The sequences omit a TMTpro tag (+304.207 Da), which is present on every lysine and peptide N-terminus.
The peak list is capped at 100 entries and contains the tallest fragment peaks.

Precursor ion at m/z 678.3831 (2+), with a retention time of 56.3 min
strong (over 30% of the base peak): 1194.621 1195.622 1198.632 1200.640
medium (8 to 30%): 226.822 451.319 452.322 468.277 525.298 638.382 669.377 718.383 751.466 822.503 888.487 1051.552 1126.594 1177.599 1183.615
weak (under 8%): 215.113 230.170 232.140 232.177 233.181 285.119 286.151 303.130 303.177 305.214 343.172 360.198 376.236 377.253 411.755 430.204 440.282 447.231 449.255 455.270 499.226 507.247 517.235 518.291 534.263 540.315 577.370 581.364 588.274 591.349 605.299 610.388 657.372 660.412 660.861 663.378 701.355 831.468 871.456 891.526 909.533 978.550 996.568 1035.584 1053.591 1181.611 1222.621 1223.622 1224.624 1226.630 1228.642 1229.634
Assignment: YGILASSGAGR
Confidence: almost certain, 99%
Chemical formula: C53[13C]7H99N15[15N]2O18 | Calculated monoisotopic mass: 1354.7530 Da | Precursor mass error: -1.0 ppm | Cleavages seen: 9 of 10 | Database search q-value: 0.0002 | Organism: Bdellovibrio bacteriovorus | Neutral mass: 1354.752 Da
Fragment assignments: 215.113: y2-NH3, 232.140: y2, 286.151: y3-NH3, 303.130: int. ASSG, 303.177: y3, 305.214: cleaved tag, 343.172: y4-NH3, 360.198: y4, 430.204: y5-NH3, 440.282: a1, 447.231: y5, 468.277: b1, 517.235: y6-NH3, 525.298: b2, 534.263: y6, 588.274: y7-NH3, 605.299: y7, 610.388: a3, 638.382: b3, 669.377: precursor-H2O++, 701.355: y8-NH3, 718.383: y8, 751.466: b4, 822.503: b5, 831.468: y9, 871.456: y10-NH3, 888.487: y10, 891.526: b6-H2O, 909.533: b6, 978.550: b7-H2O, 996.568: b7, 1035.584: b8-H2O, 1053.591: b8

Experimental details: The sample originates from Bdellovibrio bacteriovorus HD100. Experimental condition: strain: HD100 and K-12 MG1655; material: cell pellet; genotype: wild type; medium: Ca/HEPES buffer. Protein digestion was performed with trypsin. Instrument = Orbitrap Fusion Lumos.